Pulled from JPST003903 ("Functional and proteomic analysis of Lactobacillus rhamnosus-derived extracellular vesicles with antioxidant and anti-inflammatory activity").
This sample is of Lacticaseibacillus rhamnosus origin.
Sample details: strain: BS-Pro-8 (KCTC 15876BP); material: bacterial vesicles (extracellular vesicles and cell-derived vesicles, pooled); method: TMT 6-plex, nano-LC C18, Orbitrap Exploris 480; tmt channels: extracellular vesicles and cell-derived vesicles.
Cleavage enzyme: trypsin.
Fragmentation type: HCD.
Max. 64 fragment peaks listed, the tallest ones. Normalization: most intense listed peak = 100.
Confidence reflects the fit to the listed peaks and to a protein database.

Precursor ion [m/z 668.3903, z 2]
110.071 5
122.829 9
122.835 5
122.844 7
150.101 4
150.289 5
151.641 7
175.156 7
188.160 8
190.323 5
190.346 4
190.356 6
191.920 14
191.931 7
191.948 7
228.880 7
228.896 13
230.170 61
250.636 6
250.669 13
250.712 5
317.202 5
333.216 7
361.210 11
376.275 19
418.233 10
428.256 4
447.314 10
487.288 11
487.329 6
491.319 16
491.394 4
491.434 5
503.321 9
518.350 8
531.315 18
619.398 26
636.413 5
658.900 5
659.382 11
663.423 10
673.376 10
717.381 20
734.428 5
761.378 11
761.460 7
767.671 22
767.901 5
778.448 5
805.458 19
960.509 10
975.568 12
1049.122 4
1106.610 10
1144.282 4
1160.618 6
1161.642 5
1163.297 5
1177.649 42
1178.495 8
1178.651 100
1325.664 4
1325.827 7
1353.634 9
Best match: (tmt)-MGIADTAAK(tmt), 0.99
Elemental formula: C52[13C]8H104N12[15N]2O17S
Precursor error: +2.0 ppm
Assigned peaks:
mz,ion
230.170,intact tag
333.216,a1
361.210,b1
376.275,y1
418.233,b2
447.314,y2
503.321,a3
518.350,y3
531.315,b3
619.398,y4
659.382,p-H2O++
717.381,b5
734.428,y5
805.458,y6
960.509,b8
975.568,y8